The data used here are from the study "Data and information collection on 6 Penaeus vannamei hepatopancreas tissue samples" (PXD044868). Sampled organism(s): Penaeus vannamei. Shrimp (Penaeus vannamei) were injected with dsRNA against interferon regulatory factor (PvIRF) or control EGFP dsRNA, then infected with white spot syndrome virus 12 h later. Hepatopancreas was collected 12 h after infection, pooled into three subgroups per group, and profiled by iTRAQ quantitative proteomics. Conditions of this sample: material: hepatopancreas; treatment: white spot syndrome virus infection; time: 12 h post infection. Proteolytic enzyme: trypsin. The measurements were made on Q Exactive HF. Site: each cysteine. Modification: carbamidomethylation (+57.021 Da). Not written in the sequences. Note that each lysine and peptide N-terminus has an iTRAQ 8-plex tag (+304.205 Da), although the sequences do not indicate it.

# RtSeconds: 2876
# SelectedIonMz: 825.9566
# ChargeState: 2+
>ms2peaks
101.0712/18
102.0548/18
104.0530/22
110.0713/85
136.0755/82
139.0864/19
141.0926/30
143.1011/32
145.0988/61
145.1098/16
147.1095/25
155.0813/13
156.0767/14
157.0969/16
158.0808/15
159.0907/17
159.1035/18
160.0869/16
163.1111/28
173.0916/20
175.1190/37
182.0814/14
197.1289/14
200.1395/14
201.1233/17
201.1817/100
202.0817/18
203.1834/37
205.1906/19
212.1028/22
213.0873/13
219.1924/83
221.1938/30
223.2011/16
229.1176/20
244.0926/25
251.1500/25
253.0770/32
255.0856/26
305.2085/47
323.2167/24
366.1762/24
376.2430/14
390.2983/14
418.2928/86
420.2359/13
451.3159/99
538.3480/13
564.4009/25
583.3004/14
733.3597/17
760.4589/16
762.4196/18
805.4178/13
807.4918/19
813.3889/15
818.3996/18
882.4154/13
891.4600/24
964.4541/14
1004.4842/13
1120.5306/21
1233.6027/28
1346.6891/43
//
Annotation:
immonium E	102.05
a1	390.30
b1	418.29
b4	760.46
y6	762.42
y7	891.46
y9	1120.53
y10	1233.60
Proposed sequence: LINDEFLTREP (prob. 35%); alternatively other (prob. 65%)
Measured neutral mass: 1649.899 Da